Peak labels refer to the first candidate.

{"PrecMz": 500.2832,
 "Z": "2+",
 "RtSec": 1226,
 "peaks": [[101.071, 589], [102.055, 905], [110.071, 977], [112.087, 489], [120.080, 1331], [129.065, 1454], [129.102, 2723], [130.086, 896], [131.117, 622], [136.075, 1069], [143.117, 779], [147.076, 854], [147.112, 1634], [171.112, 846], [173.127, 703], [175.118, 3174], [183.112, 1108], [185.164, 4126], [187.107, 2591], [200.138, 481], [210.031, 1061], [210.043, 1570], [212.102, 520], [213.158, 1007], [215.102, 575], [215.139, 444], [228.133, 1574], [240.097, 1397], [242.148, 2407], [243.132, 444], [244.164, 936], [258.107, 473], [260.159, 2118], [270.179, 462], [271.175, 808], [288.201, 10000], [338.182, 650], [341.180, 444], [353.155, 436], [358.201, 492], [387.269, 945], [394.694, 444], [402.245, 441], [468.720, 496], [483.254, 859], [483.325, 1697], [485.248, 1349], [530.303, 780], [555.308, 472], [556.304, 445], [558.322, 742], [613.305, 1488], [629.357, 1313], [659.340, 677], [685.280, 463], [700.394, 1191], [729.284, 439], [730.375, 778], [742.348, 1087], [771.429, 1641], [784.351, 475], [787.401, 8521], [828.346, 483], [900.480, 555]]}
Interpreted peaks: {"175.118": "y1+", "288.201": "y2+", "402.245": "y4+", "530.303": "y5+", "659.340": "y6+", "730.375": "y7+", "787.401": "y8+", "900.480": "y9+", "213.158": "b2+", "270.179": "b3+", "271.175": "y2-NH3+", "185.164": "a2+", "228.133": "internal GGL", "240.097": "internal GAE-H2O", "242.148": "internal IGA", "258.107": "internal GAE", "101.071": "imm. Q", "102.055": "imm. E", "112.087": "imm. R-NH3"}
Peptide: VIGAEQGGLR
Reliability: firm
Calculated mass: 998.5509 Da; Error: +1.0 ppm; Share of listed intensity explained: 47%; Cleavages seen: 8 of 9; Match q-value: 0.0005; From protein: Heat shock factor protein-like isoform X1 (LOC116305382, A0A6P8IV04); Stretches of unproven order: none

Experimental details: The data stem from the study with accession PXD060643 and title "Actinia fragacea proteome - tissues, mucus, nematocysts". Organism: Actinia fragacea. Experimental condition: extract: SDT buffer protein extract, trypsin digest. Protein cleavage by trypsin. Spectra were acquired on Q Exactive HF.